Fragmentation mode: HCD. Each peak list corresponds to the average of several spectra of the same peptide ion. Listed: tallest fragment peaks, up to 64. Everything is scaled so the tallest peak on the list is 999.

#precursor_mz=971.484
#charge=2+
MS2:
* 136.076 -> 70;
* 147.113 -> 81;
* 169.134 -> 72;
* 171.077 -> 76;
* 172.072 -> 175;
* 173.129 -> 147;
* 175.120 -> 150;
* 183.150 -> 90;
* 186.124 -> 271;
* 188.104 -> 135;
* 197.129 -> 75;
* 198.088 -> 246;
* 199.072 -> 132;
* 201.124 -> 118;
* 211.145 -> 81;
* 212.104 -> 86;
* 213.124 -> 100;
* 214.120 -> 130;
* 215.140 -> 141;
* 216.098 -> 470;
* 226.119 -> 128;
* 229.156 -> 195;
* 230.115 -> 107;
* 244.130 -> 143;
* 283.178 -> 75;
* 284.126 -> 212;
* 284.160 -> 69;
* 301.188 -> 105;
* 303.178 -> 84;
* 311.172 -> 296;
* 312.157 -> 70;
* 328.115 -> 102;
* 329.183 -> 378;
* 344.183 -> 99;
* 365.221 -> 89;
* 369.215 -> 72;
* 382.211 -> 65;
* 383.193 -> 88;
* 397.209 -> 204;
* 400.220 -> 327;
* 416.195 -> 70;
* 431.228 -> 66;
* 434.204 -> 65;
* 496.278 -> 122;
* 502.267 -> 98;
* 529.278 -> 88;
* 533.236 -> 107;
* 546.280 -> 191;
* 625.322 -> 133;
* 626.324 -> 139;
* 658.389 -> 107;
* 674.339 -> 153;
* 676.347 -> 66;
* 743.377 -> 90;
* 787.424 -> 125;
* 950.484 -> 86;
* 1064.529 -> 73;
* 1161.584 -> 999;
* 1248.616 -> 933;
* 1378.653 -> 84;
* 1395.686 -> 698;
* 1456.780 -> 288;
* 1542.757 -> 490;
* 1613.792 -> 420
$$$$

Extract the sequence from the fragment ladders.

The precursor at m/z 971.484, charge 2+, has a neutral mass of 1940.953 Da.

y ladder (C-terminus first), start = water + proton (19.018):
y1 175.120: +156.102 = R
y2 303.178: +128.058 = Q
y4 546.280: +243.102 = a gap (could be D + K, or D + Q, or E + N, or G + W, in either order)
y5 674.339: +128.059 = Q
y6 787.424: +113.085 = L/I
y7 950.484: +163.060 = Y
y8 1064.529: +114.045 = N
y9 1161.584: +97.055 = P
y10 1248.616: +87.032 = S
y11 1395.686: +147.070 = F
y12 1542.757: +147.071 = F
y13 1613.792: +71.035 = A
Final y -> MH+: 328.17 = an unassigned stretch

Stepping through the b ions from the N-terminus, beginning from a proton (1.007):
b2 216.098: +215.091 = a gap (could be N + T, or Q + S, in either order)
b3 329.183: +113.085 = L/I
b4 400.220: +71.037 = A

These singly charged ions give only part of the sequence: [215.091]LAFFSPNYLQ[243.102]QR. Mass does not tell L from I, so L stands for either.

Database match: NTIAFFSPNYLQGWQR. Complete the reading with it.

NT weighs 215.091, for the gap of 215.091.
GW weighs 243.101, for the gap of 243.102.
The whole peptide comes to 1940.953 Da, against 1940.953 measured.

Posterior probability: 0.99
Fragment assignments:
immonium Y	136.08
y_1+	175.12
a_2+	188.10
int TI-H2O	197.13
b_2-H2O+	198.09
b_2-NH3+	199.07
int PN	212.10
int TI	215.14
b_2+	216.10
a_3+	301.19
y_2+	303.18
b_3-H2O+	311.17
b_3-NH3+	312.16
b_3+	329.18
b_4-H2O+	382.21
b_4-NH3+	383.19
b_4+	400.22
b_5-H2O+	529.28
y_4+	546.28
y_5+	674.34
b_6-H2O+	676.35
y_6+	787.42
y_7+	950.48
y_8+	1064.53
y_9+	1161.58
y_10+	1248.62
y_11+	1395.69
y_12+	1542.76
y_13+	1613.79